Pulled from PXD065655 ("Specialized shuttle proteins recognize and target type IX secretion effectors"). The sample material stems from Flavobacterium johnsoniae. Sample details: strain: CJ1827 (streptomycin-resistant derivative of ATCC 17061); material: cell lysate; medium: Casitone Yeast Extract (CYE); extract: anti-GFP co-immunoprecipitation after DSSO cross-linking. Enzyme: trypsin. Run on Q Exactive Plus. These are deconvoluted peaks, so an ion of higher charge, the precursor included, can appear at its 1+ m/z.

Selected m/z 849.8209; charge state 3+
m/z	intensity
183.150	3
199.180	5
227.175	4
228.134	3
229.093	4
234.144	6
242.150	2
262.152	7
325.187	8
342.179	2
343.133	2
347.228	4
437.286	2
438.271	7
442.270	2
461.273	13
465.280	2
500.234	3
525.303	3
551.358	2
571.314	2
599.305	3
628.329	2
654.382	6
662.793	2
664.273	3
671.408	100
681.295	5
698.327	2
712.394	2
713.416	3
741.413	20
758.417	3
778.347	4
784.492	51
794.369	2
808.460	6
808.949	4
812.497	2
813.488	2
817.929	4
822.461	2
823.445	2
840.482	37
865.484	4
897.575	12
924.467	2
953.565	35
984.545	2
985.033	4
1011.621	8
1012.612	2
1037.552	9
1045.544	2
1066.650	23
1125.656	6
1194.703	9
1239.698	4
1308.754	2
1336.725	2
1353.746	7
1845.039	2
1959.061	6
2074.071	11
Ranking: {"KIAEEGIVLLQNNNNILPINLSK": "secure, 99%"}
Modified residues: none | Formula: C113H195N31O35 | Calculated monoisotopic mass: 2546.4432 Da | Intensity explained: 78% | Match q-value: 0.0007 | Neutral mass: 2546.441 Da | Order not fixed by the main ion series: K1-E4, E5-G6, P18-I19, S22-K23
Interpreted peaks:
183.150	3	unknown
199.180	5	LL-CO internal
227.175	4	LL internal
228.134	3	NI internal
229.093	4	NN internal
234.144	6	y_2
242.150	2	LQ internal
262.152	7	unknown
325.187	8	PIN internal
342.179	2	NNI internal
343.133	2	NNN internal
347.228	4	y_3
437.286	2	unknown
438.271	7	NILP internal
442.270	2	b_4
461.273	13	y_4
465.280	2	unknown
500.234	3	unknown
525.303	3	PINLS internal
551.358	2	unknown
571.314	2	unknown
599.305	3	unknown
628.329	2	b_6
654.382	6	y_6-NH3
662.793	2	unknown
664.273	3	unknown
671.408	100	y_6
681.295	5	unknown
698.327	2	unknown
712.394	2	unknown
713.416	3	a_7
741.413	20	b_7
758.417	3	unknown
778.347	4	unknown
784.492	51	y_7
794.369	2	unknown
808.460	6	unknown
808.949	4	unknown
812.497	2	unknown
813.488	2	unknown
817.929	4	unknown
822.461	2	unknown
823.445	2	unknown
840.482	37	b_8
865.484	4	unknown
897.575	12	y_8
924.467	2	unknown
953.565	35	b_9
984.545	2	unknown
985.033	4	unknown
1011.621	8	y_9
1012.612	2	unknown
1037.552	9	unknown
1045.544	2	unknown
1066.650	23	b_10
1125.656	6	y_10
1194.703	9	b_11
1239.698	4	y_11
1308.754	2	b_12
1336.725	2	y_12-NH3
1353.746	7	y_12
1845.039	2	unknown
1959.061	6	unknown
2074.071	11	unknown